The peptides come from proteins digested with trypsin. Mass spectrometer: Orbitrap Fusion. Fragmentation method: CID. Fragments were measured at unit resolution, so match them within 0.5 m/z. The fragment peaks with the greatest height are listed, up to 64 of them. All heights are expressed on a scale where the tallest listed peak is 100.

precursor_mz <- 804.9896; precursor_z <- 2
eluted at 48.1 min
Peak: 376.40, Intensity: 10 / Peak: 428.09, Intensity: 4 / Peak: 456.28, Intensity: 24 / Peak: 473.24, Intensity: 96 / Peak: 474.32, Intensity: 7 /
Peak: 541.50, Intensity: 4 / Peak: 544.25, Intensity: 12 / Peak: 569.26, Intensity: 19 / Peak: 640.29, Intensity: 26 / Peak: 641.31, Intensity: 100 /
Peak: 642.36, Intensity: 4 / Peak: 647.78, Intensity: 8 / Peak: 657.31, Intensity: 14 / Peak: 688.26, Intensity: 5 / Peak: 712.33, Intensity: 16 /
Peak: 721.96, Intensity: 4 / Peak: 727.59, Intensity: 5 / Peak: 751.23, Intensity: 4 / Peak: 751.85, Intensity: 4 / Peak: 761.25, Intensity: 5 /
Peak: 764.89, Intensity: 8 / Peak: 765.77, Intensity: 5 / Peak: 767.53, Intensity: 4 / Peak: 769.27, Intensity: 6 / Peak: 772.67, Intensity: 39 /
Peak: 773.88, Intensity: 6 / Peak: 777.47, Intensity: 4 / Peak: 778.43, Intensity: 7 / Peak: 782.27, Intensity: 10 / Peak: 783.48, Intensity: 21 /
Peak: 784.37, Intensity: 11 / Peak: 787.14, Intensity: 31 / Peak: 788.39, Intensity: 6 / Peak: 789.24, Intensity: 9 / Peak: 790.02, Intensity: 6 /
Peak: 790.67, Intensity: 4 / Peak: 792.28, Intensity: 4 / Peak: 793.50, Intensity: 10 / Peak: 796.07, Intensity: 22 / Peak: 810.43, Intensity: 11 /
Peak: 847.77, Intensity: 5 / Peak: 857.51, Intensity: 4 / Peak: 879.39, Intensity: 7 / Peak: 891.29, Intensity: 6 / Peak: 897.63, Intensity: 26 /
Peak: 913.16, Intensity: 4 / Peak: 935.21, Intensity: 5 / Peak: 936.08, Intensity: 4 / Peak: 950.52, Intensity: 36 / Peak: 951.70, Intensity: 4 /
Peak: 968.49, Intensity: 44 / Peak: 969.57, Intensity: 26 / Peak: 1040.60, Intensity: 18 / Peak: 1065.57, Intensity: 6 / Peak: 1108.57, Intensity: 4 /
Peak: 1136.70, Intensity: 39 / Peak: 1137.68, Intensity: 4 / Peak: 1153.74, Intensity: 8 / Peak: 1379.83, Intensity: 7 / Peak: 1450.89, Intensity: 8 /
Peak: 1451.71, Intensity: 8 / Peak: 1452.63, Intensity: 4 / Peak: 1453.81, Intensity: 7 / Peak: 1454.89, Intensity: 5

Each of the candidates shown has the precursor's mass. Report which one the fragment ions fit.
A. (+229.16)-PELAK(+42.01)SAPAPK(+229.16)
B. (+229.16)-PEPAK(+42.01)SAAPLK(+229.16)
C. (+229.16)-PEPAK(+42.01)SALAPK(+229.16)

A ((+229.16)-PELAK(+42.01)SAPAPK(+229.16)).

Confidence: 0.99
Peak labels: [(376.40, "y1 +K(+229.16)"), (473.24, "y2 +P"), (544.25, "y3 +A"), (641.31, "y4 +P"), (712.33, "y5 +A"), (969.57, "y7 +K(+42.01)S"), (1040.60, "y8 +A"), (1153.74, "y9 +L"), (569.26, "b3 +(+229.16)-PEL"), (640.29, "b4 +A"), (810.43, "b5 +K(+42.01)"), (897.63, "b6 +S"), (968.49, "b7 +A"), (1065.57, "b8 +P"), (1136.70, "b9 +A"), (793.50, "b5-NH3"), (879.39, "b6-H2O"), (950.52, "b7-H2O"), (1108.57, "a9"), (456.28, "b2 or y2-NH3"), (796.07, "p-H2O^2"), (474.32, "y2+i"), (642.36, "y4+i"), (951.70, "b7-H2O+i"), (1137.68, "b9+i")]